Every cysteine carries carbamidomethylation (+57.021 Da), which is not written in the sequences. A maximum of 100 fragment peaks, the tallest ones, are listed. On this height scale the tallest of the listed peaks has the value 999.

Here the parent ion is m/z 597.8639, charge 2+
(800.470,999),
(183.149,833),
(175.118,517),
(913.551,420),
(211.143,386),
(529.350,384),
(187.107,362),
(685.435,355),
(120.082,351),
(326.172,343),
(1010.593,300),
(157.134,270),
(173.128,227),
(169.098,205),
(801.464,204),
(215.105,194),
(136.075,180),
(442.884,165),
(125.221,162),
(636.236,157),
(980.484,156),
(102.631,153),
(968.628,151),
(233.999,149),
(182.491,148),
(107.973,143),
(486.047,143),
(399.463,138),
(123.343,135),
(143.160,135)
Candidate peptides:
#1 IAPLDGVGALLR (confidence 99%)
Modified residues: none
Formula: C54H95N15O15
Calculated mass: 1193.7132 Da
Share of listed intensity explained: 42%
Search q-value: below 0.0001
Taxon: Mycobacterium tuberculosis
Order not shown by the fragments: I1-A2, G6-V7, G8-L11
Annotated peaks: 175.12 = y1, 529.35 = y5, 685.44 = y7, 800.47 = y8, 913.55 = y9, 1010.59 = y10, 157.13 = a2, 326.17 = int PLD

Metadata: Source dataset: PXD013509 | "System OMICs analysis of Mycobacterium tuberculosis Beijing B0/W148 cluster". The sample originates from Mycobacterium tuberculosis. Sample details: material: cells; medium: Middlebrook 7H9 with OADC; extract: whole-cell lysate, in-gel trypsin digest. The protein sample was treated with trypsin for digestion. Mass spectrometer: Q Exactive.